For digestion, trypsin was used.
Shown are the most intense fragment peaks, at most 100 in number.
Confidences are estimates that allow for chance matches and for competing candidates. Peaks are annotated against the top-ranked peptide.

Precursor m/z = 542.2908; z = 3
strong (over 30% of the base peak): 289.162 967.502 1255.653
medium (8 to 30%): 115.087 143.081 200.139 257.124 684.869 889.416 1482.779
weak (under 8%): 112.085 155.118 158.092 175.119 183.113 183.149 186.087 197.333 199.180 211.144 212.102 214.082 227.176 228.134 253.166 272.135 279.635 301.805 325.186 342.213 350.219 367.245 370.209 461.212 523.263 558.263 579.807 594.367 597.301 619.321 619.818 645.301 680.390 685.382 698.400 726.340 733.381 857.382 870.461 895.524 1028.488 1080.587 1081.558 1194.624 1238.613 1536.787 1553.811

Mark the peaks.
[(175.119, "y(1)"), (289.162, "y(2)"), (461.212, "y(4)"), (558.263, "y(5)"), (279.635, "y(5)(2+)"), (645.301, "y(6)"), (889.416, "y(8)"), (523.263, "y(9)(2+)"), (579.807, "y(10)(2+)"), (1255.653, "y(11)"), (684.869, "y(12)(2+)"), (1482.779, "y(13)"), (1553.811, "y(14)"), (143.081, "b(2)"), (257.124, "b(3)"), (370.209, "b(4)"), (158.092, "y(1)-NH3"), (272.135, "y(2)-NH3"), (1028.488, "y(9)-NH3"), (619.321, "y(11)-H2O(2+)"), (619.818, "y(11)-NH3(2+)"), (733.381, "y(13)-NH3(2+)"), (1536.787, "y(14)-NH3"), (115.087, "a(2)"), (342.213, "a(4)"), (183.149, "int LP-CO"), (186.087, "int AN"), (200.139, "int NL-CO"), (211.144, "int LP"), (228.134, "int NL"), (325.186, "int NLP"), (367.245, "int PLR"), (698.400, "int PLRPFS")]

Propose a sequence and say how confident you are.
AANLPLRPFSPGDNR
Estimated probability: 0.99

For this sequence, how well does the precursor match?
A theoretical m/z of 542.2900 puts the error at +1.5 ppm.

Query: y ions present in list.
y1, y2, y4, y5, y6, y8, y9, y10, y11, y12, y13 and y14.

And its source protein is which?
DDHD domain-containing protein (SMACR_08800, A0A8S8ZF57), residues 64 to 78.